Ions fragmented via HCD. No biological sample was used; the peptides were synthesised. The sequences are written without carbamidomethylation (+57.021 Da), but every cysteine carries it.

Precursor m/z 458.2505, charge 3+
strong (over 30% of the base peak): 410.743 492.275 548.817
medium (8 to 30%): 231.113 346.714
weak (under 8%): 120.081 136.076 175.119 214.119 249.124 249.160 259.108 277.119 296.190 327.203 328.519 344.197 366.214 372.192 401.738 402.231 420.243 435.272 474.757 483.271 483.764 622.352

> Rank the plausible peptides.
EFLYQTRFLR, 0.99

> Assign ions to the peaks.
immonium F	120.081
immonium Y	136.076
y1	175.119
a2	249.124
b2-H2O	259.108
b2	277.119
y4²⁺	296.190
y7³⁺	328.519
y5²⁺	346.714
y8³⁺	366.214
b3-H2O	372.192
y6-H2O²⁺	401.738
y6-NH3²⁺	402.231
y6²⁺	410.743
y3	435.272
y7-H2O²⁺	483.271
y7-NH3²⁺	483.764
y7²⁺	492.275
y8²⁺	548.817
y9²⁺	622.352